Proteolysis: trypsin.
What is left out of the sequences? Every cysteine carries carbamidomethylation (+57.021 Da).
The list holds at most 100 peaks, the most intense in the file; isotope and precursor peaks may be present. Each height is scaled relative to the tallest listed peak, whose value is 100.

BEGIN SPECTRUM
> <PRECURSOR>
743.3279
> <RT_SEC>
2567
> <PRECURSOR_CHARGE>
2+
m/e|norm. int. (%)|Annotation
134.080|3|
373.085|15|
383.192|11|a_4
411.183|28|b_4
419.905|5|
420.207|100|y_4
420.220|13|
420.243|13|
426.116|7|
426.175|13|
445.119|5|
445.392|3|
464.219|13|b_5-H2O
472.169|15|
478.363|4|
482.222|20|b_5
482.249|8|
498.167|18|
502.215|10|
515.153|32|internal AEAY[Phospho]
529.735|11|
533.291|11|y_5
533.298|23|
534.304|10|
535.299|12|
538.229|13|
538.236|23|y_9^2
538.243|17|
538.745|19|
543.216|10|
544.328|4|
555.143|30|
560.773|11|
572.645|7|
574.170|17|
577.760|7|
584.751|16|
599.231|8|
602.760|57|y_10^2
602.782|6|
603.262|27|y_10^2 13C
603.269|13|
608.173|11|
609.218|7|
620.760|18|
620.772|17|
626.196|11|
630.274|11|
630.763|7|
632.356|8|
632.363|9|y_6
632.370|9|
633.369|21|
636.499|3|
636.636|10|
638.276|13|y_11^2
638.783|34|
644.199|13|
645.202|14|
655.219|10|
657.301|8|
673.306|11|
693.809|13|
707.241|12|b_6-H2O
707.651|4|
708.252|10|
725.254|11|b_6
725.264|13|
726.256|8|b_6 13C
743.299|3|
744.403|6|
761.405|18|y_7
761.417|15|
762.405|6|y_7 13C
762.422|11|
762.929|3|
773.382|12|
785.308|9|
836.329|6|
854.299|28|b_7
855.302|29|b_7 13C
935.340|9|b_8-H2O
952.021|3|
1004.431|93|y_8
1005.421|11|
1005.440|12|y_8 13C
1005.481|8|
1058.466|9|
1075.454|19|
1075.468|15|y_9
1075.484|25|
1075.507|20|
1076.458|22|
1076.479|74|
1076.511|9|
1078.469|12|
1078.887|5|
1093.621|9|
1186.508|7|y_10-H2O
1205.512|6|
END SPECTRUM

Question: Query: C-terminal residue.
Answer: That is lysine (K).

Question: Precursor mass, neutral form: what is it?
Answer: Mass (neutral) 1484.641 Da, computed as (m/z − 1.00728) × 2.

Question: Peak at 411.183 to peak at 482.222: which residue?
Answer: The gap comes to 71.039. The residue that fits is alanine (A), residue mass 71.037.

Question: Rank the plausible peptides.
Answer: {"[Gln->pyro-Glu]-QVAEAY[Phospho]EVLSDAK": "99%"}